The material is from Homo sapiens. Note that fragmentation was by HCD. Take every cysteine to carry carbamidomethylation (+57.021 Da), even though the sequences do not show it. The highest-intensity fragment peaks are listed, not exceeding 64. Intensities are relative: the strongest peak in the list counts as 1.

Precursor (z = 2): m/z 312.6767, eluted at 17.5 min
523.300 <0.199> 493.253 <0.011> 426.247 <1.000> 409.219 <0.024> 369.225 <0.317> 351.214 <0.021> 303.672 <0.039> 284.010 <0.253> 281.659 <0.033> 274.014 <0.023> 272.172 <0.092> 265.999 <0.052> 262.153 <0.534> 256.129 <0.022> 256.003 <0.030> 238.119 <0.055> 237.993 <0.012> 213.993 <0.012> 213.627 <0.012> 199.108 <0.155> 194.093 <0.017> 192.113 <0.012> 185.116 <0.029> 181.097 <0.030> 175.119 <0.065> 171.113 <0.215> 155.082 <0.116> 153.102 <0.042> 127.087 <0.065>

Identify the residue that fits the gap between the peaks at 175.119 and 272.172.
A difference of 97.053 is observed; it matches proline (P), residue mass 97.053.

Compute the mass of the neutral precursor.
Mass (neutral) 623.339 Da, computed as (m/z − 1.00728) × 2.

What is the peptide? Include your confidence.
TPGPPR (almost certain)

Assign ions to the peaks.
y1 at 175.12, y2 at 272.17, y3 at 369.23, y4 at 426.25, y4 2+ at 213.63, y5 at 523.30, y5 2+ at 262.15, b2 at 199.11, b3 at 256.13, y3-H2O at 351.21, y4-NH3 at 409.22, b2-H2O at 181.10, b3-H2O at 238.12, a2 at 171.11, prec-H2O 2+ at 303.67, int. PG-CO at 127.09, int. PG at 155.08

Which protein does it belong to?
Ras and Rab interactor 3 (RIN3, Q8TB24), residues 494 to 499; the same sequence is also encoded elsewhere (other genes: 2).

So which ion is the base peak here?
m/z 426.247 is due to y4, that is, the last 4 residues (GPPR), charge 1+.

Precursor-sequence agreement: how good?
The computed m/z is 312.6768; the error is therefore -0.4 ppm.